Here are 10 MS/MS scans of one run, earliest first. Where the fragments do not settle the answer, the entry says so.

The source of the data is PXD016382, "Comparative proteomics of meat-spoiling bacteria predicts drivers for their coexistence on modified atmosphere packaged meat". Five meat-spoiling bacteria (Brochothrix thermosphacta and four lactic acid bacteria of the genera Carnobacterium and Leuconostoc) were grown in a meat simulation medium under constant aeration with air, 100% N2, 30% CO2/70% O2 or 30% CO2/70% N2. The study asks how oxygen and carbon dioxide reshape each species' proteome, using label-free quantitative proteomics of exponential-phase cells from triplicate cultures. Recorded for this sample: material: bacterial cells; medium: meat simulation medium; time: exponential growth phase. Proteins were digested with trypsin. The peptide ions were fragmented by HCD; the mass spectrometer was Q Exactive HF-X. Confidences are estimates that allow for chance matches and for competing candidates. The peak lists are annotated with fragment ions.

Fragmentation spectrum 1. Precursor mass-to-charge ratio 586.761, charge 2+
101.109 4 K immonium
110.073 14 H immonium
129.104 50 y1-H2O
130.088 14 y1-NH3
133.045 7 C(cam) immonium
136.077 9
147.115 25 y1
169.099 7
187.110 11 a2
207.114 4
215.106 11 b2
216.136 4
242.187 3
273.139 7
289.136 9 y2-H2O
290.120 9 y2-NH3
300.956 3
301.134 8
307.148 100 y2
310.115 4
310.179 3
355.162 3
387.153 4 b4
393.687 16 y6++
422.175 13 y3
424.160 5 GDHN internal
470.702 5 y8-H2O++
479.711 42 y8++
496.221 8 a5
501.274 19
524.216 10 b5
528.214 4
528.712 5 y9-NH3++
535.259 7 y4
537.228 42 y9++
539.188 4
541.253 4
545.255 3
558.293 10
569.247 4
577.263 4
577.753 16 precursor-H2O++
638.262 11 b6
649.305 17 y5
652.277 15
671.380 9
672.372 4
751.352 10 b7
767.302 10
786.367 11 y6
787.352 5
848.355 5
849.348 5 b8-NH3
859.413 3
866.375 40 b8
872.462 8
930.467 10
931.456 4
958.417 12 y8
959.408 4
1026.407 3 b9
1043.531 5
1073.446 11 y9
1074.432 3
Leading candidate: VDGDHNIDC[Carbamidomethyl]K (very high, 99%)
Protein: Alkylphosphonate utilization protein (CKN69_03315, A0A2R7ZRJ2)
Protein positions: 86-95
Protein's organism: Carnobacterium divergens
Measured neutral mass: 1171.507 Da
Peptide ends: one end was not made by the enzyme

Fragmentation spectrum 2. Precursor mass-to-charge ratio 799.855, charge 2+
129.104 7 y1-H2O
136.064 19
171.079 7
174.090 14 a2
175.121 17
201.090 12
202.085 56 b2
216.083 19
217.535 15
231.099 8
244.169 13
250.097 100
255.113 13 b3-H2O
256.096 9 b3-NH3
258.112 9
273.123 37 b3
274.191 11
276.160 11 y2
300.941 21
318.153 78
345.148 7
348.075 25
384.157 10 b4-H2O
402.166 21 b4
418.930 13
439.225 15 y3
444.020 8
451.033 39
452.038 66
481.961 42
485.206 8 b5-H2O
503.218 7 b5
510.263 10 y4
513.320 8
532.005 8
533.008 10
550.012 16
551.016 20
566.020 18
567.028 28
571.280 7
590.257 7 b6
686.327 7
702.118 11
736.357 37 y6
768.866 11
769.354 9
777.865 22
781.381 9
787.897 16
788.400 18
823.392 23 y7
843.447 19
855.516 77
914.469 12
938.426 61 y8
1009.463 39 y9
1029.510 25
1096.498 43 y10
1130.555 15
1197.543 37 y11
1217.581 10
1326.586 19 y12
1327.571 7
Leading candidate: NSAETSAN[Deamidated]SPEAYEK (very high, 99%)
Measured neutral mass: 1597.695 Da

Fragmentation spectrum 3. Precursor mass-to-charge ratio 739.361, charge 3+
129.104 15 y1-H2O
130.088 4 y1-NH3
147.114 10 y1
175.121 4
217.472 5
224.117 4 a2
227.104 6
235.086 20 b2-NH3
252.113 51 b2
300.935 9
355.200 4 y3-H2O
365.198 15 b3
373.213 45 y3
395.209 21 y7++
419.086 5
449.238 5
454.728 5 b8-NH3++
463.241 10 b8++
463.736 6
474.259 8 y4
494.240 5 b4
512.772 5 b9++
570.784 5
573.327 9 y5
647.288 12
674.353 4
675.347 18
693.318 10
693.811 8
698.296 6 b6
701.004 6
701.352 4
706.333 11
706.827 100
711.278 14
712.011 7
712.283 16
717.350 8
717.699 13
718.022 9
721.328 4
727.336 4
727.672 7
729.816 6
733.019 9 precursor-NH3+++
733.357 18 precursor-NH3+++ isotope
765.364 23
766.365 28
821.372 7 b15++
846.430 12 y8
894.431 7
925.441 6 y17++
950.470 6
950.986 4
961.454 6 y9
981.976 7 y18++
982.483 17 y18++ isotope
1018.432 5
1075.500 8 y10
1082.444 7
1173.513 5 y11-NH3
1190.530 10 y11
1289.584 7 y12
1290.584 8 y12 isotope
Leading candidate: NHIEGM[Oxidation]KVVDNDGTDVTPEK as its M+2 isotope (very high, 99%)
Protein: UPF0291 protein CKN69_07505 (CKN69_07505, A0A2R7ZZM5)
Protein positions: 47-66
Protein's organism: Carnobacterium divergens
Measured neutral mass: 2215.061 Da (M+2 peak)

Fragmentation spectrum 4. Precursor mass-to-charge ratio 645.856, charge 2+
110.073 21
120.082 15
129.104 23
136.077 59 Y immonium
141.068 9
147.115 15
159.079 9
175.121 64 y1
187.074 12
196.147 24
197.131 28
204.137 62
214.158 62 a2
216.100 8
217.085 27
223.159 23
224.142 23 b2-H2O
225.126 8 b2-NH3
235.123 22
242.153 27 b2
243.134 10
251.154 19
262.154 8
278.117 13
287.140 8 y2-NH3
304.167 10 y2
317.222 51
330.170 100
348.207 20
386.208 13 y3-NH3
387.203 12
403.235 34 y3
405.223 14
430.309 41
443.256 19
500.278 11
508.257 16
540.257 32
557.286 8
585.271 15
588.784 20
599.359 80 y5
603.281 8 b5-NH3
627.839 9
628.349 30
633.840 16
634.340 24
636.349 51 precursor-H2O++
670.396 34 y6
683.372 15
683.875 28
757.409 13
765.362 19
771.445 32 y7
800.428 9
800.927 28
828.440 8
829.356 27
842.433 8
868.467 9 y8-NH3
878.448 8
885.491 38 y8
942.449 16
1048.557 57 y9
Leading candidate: QLYNTAPVVER as its M+1 isotope (very high, 99%)
Protein: Acyltransferase (CKN69_07565, A0A7Z8CY44)
Protein positions: 497-507
Protein's organism: Carnobacterium divergens
Measured neutral mass: 1289.697 Da (M+1 peak)

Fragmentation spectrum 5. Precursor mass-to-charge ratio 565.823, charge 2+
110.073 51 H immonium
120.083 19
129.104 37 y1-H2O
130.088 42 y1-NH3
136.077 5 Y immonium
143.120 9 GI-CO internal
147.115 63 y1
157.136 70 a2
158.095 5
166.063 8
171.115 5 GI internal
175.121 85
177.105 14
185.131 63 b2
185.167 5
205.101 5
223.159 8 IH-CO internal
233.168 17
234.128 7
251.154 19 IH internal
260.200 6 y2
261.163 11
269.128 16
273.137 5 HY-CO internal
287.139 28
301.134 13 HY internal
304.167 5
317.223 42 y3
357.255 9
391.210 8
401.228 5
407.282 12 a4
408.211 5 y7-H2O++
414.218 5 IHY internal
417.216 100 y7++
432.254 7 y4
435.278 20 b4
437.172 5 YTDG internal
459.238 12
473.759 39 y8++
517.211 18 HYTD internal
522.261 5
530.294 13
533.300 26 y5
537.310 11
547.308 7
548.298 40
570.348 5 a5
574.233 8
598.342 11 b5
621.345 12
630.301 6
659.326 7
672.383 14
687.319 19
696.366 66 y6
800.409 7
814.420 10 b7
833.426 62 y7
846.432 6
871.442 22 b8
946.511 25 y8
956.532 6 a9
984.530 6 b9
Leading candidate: ALIHYTDGIK (very high, 99%)
Measured neutral mass: 1129.631 Da
Peptide ends: one end was not made by the enzyme

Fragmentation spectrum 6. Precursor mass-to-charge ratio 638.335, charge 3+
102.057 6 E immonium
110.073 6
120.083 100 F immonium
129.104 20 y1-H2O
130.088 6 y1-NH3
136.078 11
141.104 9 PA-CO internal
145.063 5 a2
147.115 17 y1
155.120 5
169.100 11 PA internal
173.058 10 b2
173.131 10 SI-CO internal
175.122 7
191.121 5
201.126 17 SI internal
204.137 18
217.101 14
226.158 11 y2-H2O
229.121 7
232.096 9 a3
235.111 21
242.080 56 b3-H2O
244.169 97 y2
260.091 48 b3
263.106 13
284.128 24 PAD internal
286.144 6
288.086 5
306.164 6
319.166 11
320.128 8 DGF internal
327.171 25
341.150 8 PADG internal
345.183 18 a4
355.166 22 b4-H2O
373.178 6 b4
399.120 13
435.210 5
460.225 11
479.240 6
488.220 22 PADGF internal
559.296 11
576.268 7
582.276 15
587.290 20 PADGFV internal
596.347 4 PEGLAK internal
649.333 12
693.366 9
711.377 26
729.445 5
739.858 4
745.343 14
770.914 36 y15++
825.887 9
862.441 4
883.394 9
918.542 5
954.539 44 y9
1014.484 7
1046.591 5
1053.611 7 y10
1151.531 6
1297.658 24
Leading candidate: N[Deamidated]GSIPADGFVPEGLAKDPK (high, 90%)
Measured neutral mass: 1911.983 Da

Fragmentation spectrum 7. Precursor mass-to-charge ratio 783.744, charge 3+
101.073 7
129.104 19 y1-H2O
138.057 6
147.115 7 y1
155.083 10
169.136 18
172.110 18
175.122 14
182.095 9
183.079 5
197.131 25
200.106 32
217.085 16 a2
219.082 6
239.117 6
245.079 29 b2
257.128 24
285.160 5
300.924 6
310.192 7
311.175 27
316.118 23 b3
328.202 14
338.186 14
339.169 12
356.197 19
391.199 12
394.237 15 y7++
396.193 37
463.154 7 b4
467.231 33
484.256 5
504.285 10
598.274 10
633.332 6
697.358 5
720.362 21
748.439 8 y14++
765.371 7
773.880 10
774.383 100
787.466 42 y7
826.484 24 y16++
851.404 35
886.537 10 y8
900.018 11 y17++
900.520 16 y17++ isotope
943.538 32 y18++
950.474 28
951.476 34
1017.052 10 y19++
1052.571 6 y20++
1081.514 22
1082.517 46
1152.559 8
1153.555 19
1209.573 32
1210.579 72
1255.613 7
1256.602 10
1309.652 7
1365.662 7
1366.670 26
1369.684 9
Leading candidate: DEAM[Oxidation]SFGVRPGDAIVPLTETVK as its M+1 isotope (high, 90%)
Protein: Glutamyl aminopeptidase (pepA, A0AAW8R9U3)
Protein positions: 148-169
Protein's organism: Carnobacterium divergens
Measured neutral mass: 2348.210 Da (M+1 peak)

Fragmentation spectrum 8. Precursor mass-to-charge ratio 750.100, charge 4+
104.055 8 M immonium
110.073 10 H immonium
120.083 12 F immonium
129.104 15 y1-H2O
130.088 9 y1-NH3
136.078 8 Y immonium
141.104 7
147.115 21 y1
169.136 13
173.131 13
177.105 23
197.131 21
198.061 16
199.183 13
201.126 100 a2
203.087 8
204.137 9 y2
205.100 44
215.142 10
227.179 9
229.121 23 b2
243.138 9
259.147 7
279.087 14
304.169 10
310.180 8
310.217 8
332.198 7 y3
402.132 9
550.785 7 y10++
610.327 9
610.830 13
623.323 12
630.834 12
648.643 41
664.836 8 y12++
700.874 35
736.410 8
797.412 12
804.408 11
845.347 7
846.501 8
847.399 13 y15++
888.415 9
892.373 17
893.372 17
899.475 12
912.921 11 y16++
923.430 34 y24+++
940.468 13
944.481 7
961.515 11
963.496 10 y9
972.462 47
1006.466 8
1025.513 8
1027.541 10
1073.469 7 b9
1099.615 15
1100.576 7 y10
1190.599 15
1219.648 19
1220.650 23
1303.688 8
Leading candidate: DLSENDRQDVMSDYVEHFENGLAQGK as its M+1 isotope (high, 90%)
Measured neutral mass: 2996.371 Da (M+1 peak)

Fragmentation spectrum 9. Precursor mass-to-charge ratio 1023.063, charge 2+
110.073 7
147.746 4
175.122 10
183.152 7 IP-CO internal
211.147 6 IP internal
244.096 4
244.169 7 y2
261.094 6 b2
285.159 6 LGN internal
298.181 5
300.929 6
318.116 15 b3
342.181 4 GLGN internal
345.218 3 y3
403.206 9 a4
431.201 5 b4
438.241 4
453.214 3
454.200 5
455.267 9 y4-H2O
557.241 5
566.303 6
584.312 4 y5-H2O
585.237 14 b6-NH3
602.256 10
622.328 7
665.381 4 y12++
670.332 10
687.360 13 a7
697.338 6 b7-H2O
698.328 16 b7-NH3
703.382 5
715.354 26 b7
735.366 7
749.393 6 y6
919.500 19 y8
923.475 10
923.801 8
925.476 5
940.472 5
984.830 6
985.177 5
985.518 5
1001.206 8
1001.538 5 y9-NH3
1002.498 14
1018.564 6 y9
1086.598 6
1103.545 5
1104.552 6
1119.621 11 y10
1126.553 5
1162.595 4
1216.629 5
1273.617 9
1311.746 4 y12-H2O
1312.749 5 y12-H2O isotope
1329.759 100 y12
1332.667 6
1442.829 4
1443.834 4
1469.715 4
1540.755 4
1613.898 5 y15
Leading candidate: MEGLGNIPITVGLFEQTPK as its M+1 isotope (very high, 99%)
Measured neutral mass: 2044.111 Da (M+1 peak)

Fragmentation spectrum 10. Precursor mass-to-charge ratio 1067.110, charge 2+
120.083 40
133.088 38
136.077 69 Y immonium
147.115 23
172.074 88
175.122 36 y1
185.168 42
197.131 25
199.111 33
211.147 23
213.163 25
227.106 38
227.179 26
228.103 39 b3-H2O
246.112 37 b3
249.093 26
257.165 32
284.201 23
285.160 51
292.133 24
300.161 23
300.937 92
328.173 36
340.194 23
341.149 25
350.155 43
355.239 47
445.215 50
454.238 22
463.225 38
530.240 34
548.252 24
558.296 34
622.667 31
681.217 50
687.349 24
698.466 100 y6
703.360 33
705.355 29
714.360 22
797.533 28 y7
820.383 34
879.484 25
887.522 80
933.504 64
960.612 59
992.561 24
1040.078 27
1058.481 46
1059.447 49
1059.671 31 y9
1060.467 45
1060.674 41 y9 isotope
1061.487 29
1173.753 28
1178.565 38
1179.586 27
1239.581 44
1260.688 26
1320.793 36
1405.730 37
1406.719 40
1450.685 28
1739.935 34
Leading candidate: SASLPEN[Deamidated]IM[Oxidation]LVYVPIVLTR as its M+1 isotope (moderate, 65%) or SASLPENIM[Oxidation]LVYVPIVLTR as its M+2 isotope (very low, 20%)
Protein: Thiol reductant ABC exporter subunit CydC (cydC, A0A7Z8G5G8)
Protein positions: 58-76
Protein's organism: Carnobacterium divergens
Measured neutral mass: 2132.205 Da (M+1 peak)